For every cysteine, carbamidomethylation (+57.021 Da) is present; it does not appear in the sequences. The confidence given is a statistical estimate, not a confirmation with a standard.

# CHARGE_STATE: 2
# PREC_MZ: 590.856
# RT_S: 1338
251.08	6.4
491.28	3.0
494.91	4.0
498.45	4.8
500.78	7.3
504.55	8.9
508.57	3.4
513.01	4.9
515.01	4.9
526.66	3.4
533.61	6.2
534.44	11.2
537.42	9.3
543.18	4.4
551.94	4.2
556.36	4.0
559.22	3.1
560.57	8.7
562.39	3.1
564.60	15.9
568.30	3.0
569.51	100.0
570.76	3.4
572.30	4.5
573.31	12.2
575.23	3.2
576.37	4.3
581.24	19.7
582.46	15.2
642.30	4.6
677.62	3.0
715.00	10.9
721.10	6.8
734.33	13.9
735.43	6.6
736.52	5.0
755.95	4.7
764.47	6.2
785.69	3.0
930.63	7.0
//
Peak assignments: y5+ 573.31, b2+ +HL 251.08, y5-NH3+ 556.36, b4-NH3+ 491.28, a7+ 764.47, precursor-H2O++ 581.24
Potential peptides:
- HLRTVQGQLK isolated at M+1	0.25
- IHELEK[+43.0058]IKK	0.15
- IHELEKIK[+43.0058]K	0.10
- IHELEKIKK[+43.0058]	0.05

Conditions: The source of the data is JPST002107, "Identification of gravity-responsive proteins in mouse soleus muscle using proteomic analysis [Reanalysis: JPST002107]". Sample: Mus musculus. Digestion of the proteins employed trypsin. Mass spectrometer: LTQ Orbitrap Elite. Fragmentation method: CID. The fragment scans are low resolution (about ±0.5 m/z).